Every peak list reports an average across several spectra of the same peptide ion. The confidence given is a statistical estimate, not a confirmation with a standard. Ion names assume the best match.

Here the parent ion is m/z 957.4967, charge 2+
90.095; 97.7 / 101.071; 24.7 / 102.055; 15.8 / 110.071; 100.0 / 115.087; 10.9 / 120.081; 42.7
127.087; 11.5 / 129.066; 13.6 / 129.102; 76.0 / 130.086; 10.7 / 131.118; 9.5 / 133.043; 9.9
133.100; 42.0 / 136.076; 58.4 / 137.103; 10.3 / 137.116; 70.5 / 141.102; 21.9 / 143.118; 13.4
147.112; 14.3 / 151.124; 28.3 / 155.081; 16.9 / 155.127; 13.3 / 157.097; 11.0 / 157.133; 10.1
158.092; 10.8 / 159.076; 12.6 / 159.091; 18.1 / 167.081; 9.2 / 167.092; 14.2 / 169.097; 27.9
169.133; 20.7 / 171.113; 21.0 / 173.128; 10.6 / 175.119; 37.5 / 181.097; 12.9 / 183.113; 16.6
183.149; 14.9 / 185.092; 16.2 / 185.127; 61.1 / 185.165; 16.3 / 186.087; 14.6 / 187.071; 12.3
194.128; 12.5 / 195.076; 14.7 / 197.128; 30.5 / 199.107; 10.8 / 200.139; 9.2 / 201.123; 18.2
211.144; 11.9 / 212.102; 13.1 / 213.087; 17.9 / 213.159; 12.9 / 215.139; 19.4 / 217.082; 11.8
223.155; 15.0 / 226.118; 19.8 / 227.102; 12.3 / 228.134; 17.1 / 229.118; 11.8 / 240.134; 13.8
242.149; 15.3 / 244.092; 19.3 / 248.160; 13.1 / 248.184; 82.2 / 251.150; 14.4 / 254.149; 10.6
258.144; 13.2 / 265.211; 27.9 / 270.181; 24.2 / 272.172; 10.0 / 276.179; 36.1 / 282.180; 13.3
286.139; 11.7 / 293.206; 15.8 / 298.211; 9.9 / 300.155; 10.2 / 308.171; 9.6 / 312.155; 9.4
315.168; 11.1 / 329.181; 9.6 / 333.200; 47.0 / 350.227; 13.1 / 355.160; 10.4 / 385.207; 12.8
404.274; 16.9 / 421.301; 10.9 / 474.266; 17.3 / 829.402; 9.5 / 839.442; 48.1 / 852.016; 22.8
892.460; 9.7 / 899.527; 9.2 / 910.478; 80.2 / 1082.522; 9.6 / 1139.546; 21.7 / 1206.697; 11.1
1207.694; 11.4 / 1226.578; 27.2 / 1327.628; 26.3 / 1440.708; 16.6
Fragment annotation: 385.207 = y3-NH3, 839.442 = b9-NH3, 1327.628 = b14
Interpretation: K(+43.01)IGVLTSGGDAPGMNAAIR(+43.01)
Match probability: 0.60
Close rivals: IAGVTDVRTVPWMPSER (prob. 0.10)

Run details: Species of origin: Escherichia coli. Peptide fragmentation: HCD.